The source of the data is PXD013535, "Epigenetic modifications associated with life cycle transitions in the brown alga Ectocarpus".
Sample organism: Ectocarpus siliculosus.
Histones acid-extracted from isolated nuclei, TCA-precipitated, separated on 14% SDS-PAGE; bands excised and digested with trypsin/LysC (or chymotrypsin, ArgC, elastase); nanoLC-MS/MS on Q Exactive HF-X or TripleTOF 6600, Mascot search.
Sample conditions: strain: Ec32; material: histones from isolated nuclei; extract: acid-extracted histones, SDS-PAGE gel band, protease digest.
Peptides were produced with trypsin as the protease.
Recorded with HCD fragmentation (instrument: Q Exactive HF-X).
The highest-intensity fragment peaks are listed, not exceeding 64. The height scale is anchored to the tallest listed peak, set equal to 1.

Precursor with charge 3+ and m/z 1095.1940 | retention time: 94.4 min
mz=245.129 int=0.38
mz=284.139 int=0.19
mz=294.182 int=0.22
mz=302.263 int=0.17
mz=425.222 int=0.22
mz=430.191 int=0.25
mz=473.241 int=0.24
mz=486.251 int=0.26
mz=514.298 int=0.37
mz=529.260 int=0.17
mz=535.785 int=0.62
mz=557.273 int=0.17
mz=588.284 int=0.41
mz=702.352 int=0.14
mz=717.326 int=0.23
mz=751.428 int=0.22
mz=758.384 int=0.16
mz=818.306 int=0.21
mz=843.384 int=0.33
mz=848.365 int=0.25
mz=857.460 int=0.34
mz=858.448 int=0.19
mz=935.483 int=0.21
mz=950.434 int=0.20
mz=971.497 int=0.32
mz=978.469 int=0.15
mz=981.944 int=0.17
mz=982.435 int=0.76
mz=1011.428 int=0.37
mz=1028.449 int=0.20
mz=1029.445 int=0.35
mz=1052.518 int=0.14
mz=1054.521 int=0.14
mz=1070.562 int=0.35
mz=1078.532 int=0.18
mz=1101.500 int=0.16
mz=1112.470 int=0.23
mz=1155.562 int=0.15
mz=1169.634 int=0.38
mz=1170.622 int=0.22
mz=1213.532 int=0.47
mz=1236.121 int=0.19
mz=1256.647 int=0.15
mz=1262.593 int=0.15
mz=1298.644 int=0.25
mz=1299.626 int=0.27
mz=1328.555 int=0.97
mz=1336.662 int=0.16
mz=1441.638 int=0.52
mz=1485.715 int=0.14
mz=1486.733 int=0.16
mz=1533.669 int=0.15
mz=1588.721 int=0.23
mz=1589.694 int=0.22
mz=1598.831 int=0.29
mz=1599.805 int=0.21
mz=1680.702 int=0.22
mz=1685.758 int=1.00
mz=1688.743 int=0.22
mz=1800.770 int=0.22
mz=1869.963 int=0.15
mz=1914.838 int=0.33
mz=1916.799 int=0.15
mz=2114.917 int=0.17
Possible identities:
1. ASLKNPM[+15.9949]VNVVSINDPFIDTTYMEYMFK [0.99]
Error: -1.5 ppm; Matched intensity: 60%; Bonds covered: 21 of 27; Precursor neutral mass: 3282.560 Da
Assignments: 245.129 (internal PF), 294.182 (y2), 425.222 (y3), 430.191 (internal SIND), 473.241 (internal DPFI), 486.251 (b9^2), 514.298 (b5), 535.785 (b10^2), 557.273 (internal PM[+15.9949]VNV), 588.284 (y4), 717.326 (y5), 758.384 (b7), 843.384 (y13^2), 848.365 (y6), 857.460 (b8), 971.497 (b9), 1011.428 (y7), 1070.562 (b10), 1112.470 (y8), 1169.634 (b11), 1213.532 (y9), 1256.647 (b12), 1328.555 (y10), 1441.638 (y11), 1588.721 (y12), 1598.831 (b15), 1685.758 (y13), 1800.770 (y14), 1914.838 (y15), 2114.917 (y17)